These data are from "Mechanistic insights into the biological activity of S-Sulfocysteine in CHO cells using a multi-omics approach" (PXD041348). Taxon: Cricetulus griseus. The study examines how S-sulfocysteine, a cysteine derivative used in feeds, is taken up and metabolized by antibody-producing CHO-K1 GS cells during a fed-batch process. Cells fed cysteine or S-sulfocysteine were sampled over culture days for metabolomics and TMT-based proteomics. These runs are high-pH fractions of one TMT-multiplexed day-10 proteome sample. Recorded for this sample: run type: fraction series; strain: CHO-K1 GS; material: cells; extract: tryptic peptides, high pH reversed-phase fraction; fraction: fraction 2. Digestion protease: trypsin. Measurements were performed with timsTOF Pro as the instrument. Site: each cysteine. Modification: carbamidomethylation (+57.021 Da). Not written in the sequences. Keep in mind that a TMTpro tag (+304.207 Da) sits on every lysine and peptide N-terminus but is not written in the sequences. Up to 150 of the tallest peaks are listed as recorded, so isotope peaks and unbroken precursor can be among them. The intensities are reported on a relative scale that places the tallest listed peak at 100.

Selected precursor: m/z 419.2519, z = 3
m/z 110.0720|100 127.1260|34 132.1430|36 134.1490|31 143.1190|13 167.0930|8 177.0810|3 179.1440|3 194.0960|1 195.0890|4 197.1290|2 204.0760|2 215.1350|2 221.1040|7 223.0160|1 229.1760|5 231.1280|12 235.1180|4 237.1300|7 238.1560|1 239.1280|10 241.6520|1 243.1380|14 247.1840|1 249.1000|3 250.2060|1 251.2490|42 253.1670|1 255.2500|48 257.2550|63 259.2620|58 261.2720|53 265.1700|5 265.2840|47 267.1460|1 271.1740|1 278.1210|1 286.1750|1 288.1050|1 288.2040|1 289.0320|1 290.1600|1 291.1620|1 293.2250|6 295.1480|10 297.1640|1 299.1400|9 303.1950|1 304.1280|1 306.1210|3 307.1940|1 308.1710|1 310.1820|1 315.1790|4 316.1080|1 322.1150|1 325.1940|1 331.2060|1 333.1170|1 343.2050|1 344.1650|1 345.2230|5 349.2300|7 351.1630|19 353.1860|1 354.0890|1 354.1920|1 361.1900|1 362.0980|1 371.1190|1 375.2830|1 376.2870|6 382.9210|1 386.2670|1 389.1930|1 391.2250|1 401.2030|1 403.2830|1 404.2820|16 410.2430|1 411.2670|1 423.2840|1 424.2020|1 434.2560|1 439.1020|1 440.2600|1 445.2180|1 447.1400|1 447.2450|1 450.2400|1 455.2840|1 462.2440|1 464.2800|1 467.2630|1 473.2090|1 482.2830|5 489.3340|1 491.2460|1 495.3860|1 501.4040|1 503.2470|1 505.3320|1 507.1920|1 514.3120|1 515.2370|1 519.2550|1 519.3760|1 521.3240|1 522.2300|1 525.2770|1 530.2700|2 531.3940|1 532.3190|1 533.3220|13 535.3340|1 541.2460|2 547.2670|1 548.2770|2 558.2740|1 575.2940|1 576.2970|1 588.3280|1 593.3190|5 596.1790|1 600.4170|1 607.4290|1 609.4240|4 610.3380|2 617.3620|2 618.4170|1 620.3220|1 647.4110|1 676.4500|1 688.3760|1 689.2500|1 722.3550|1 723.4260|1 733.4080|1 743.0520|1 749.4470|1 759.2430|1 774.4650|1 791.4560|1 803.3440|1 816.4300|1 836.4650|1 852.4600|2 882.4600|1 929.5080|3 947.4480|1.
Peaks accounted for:
mz,ion
110.0720,Imm-H
132.1430,reporter ion
127.1260,reporter ion
134.1490,reporter ion
404.2820,b1
533.3220,b2
376.2870,a1
482.2830,y4
345.2230,y3
593.3190,y5-NH3
852.4600,y7
610.3380,y5
308.1710,int HGL
723.4260,y6
774.4650,b4
297.1640,y5-NH3²⁺
288.2040,y2
532.3190,b7-H2O²⁺
505.3320,a2
271.1740,y2-NH3
618.4170,a3
Proposed sequence: VELQHGLR - very high
Elemental formula: C49[13C]7H95N15[15N]2O15
Error: -2.4 ppm
Share of listed intensity explained: 32%
Bonds covered: 6 of 7
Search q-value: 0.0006
Organism: Cricetulus griseus